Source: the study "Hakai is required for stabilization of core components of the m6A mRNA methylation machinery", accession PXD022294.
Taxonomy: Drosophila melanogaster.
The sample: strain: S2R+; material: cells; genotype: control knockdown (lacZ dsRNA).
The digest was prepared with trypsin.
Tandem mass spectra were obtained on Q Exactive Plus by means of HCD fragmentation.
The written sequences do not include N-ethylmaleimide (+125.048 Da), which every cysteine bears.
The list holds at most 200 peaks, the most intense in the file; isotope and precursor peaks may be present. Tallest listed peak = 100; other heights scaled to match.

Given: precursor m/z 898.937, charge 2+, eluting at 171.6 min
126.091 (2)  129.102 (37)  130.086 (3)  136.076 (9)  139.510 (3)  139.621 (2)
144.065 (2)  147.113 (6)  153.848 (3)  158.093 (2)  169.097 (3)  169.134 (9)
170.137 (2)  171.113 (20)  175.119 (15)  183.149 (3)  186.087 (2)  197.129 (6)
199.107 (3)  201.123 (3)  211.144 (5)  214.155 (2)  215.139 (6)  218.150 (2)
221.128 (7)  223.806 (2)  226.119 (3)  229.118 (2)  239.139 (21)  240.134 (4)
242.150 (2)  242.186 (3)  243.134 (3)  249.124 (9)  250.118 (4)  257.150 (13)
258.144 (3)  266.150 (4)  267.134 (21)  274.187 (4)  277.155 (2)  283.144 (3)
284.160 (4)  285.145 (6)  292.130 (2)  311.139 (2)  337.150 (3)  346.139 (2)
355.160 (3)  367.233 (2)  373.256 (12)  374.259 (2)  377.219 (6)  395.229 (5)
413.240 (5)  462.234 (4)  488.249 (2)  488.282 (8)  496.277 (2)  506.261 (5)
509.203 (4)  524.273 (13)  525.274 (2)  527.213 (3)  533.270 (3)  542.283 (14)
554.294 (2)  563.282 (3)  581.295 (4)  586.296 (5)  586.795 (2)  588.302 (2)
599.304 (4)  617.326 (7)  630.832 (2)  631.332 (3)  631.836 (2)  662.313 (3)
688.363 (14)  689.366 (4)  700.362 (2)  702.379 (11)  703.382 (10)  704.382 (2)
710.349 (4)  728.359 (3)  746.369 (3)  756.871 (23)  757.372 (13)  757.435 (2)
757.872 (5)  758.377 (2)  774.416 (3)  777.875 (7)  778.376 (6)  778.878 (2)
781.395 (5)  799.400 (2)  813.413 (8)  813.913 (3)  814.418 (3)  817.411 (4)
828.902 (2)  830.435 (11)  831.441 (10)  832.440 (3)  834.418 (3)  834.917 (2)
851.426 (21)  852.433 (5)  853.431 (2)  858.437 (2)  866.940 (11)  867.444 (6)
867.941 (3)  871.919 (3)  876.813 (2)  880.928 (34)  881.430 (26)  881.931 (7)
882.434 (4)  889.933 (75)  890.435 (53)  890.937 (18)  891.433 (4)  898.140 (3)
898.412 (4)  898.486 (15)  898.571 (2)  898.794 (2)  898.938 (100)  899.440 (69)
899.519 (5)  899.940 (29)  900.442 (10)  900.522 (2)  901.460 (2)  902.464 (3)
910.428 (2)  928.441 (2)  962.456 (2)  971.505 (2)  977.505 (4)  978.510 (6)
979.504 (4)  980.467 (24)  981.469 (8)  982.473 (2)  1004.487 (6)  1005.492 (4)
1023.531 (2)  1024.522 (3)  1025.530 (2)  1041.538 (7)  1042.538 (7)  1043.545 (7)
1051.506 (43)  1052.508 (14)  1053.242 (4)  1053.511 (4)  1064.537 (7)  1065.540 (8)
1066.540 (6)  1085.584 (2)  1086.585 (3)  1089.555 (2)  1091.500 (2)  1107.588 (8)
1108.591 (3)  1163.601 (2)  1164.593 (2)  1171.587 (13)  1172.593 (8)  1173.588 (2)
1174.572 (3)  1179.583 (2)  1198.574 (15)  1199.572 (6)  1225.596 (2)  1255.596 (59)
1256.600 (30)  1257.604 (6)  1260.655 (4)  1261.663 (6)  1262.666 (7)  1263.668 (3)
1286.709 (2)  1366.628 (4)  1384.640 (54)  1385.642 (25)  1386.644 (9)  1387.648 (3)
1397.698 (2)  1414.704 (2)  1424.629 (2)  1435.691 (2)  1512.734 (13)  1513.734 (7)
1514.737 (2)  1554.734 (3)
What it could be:
1. (+42.01)-ELKEGFAEYAEDVVR (more likely than not)
Interpreted peaks: {"136.08": "immonium Y", "144.07": "a1", "158.09": "y1-NH3", "175.12": "y1", "240.13": "internal KE-H2O", "242.19": "internal LK", "257.15": "a2", "258.14": "internal KE", "267.13": "b2-H2O", "274.19": "y2", "285.15": "b2", "373.26": "y3", "374.26": "y3 iso1", "395.23": "b3-H2O", "413.24": "b3", "462.23": "internal KEGF", "488.28": "y4", "524.27": "b4-H2O", "525.27": "b4-H2O iso1", "542.28": "b4", "581.30": "b5-H2O", "599.30": "b5", "617.33": "y5", "688.36": "y6", "689.37": "y6 iso1", "728.36": "b6-H2O", "746.37": "b6", "756.87": "y13(2+)", "757.37": "y13(2+) iso1", "757.87": "y13(2+) iso2", "758.38": "y13(2+) iso3", "799.40": "b7-H2O", "813.41": "y14(2+)", "813.91": "y14(2+) iso1", "814.42": "y14(2+) iso2", "817.41": "b7", "851.43": "y7", "852.43": "y7 iso1", "853.43": "y7 iso2", "889.93": "parent-H2O(2+)", "890.44": "parent-H2O(2+) iso1", "890.94": "parent-H2O(2+) iso2", "891.43": "parent-H2O(2+) iso3", "898.94": "parent(2+)", "899.44": "parent(2+) iso1", "899.94": "parent(2+) iso2", "900.44": "parent(2+) iso3", "928.44": "b8-H2O", "962.46": "y8-H2O", "980.47": "y8", "981.47": "y8 iso1", "982.47": "y8 iso2", "1051.51": "y9", "1052.51": "y9 iso1", "1053.51": "y9 iso2", "1091.50": "b9-H2O", "1198.57": "y10", "1199.57": "y10 iso1", "1255.60": "y11", "1256.60": "y11 iso1", "1257.60": "y11 iso2", "1366.63": "y12-H2O", "1384.64": "y12", "1385.64": "y12 iso1", "1386.64": "y12 iso2", "1387.65": "y12 iso3", "1424.63": "b12", "1512.73": "y13", "1513.73": "y13 iso1", "1514.74": "y13 iso2"}